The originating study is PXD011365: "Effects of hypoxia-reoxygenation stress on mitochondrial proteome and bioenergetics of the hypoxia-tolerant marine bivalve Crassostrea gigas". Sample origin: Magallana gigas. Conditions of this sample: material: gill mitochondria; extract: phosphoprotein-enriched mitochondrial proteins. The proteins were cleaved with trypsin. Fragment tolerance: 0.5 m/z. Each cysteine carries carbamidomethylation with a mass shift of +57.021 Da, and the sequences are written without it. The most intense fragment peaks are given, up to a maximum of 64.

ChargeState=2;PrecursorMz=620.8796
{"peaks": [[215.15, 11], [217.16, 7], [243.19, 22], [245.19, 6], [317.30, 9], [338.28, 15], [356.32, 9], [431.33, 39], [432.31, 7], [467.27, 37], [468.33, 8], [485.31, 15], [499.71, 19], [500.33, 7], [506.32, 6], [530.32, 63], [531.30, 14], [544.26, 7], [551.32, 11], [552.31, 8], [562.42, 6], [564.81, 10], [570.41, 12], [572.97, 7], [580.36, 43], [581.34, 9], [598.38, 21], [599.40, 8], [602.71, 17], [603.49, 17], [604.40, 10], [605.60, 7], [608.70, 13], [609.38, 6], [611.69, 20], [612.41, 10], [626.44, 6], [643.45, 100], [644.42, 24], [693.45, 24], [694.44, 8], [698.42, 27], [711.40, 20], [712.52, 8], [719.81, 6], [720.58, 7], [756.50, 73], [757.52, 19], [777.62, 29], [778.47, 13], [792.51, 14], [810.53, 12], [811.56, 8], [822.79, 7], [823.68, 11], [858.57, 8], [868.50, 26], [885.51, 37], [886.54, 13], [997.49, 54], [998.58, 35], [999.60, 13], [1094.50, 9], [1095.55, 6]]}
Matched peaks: a2 = 215.15, b2 = 243.19, y3 = 317.30, b3-18 = 338.28, b3 = 356.32, y4 = 431.33, y4 isotope = 432.31, b4-18 = 467.27, b4-18 isotope = 468.33, b4 = 485.31, y5 = 530.32, y5 isotope = 531.30, a5 = 570.41, b5-18 = 580.36, b5-18 isotope = 581.34, b5 = 598.38, b5 isotope = 599.40, y6-17 = 626.44, y6 = 643.45, y6 isotope = 644.42, b6-18 = 693.45, b6 = 711.40, b6 isotope = 712.52, y7 = 756.50, y7 isotope = 757.52, b7-18 = 792.51, b7 = 810.53, b7 isotope = 811.56, y8-17 = 868.50, y8 = 885.51, y8 isotope = 886.54
Rank 1: EILEILVNGLK
Estimated confidence: 0.99
Competing matches: none found
Modifications: none | Monoisotopic mass: 1239.7438 Da | Error: +0.7 ppm | Share of listed intensity explained: 63% | Bond coverage: 7 of 10 | Neutral mass: 1239.745 Da | Residues whose order the peaks leave open: E1-I2, G9-K11